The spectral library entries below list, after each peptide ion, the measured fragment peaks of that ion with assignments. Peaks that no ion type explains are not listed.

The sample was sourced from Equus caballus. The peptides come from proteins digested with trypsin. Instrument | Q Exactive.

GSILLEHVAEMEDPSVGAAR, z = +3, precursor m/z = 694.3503
157.097 64 internal VG
158.093 60 y1-NH3
167.082 99 internal PS-H2O
175.119 285 y1
185.092 132 internal PS
199.180 43 internal IL-CO
209.140 48 internal HV-CO
227.066 33 internal ED-H2O
227.176 43 internal IL
229.130 38 y2-NH3
233.096 51 internal EM-CO
237.135 57 internal HV
240.134 273 b3-H2O
245.077 28 internal ED
249.099 66 internal EH-H2O
258.145 140 b3
261.090 55 internal EM
267.109 106 internal EH
343.233 28 a4
353.218 33 b4-H2O
357.188 30 y4-NH3
366.177 65 internal EHV
371.229 41 b4
374.215 320 y4
376.117 38 internal MED
380.192 99 internal LEH
437.214 42 internal EHVA
473.284 149 y5
479.261 31 internal LEHV
493.279 53 internal LLEH
560.316 264 y6
639.357 48 y7-H2O
657.369 999 y7
750.416 79 b7
772.395 105 y8
849.485 76 b8
920.524 59 b9
1032.473 33 y10
1049.564 125 b10
1232.553 38 y12
1424.669 29 b13
Match confidence: 99%